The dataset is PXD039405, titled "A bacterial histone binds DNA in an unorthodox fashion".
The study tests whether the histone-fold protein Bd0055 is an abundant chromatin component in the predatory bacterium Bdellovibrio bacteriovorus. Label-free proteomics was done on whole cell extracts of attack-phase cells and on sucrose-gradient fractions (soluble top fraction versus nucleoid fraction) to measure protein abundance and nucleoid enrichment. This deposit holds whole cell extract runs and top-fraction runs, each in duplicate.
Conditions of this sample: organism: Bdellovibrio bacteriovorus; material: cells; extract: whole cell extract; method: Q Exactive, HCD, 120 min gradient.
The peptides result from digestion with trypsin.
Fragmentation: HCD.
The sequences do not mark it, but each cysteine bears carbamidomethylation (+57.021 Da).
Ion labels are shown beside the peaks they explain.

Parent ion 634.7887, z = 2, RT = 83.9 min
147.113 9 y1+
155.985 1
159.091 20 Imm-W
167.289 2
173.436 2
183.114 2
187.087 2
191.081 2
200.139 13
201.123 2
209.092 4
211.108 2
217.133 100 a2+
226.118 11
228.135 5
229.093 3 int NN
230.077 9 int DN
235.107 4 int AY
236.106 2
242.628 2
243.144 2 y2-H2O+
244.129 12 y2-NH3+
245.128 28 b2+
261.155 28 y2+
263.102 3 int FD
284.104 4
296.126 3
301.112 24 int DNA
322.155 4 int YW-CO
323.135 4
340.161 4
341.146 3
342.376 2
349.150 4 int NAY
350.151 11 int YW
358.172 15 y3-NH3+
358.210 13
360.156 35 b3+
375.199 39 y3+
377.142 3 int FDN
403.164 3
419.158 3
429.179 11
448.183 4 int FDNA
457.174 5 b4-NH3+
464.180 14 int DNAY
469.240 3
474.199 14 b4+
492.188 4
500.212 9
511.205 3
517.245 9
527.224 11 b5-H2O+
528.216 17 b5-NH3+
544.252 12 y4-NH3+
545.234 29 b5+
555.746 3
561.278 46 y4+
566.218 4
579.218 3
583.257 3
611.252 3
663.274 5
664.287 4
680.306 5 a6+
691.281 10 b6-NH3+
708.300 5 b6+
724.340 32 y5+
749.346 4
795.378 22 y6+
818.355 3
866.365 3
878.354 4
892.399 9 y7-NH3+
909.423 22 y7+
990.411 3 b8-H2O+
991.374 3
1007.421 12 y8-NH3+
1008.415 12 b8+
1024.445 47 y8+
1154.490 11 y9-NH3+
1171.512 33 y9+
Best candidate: PFDNAYWNNK
Confidence: 99%
PTMs: none | Theoretical neutral mass: 1267.5622 Da | Error: +0.5 ppm | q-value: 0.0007 | Order taken from the database: none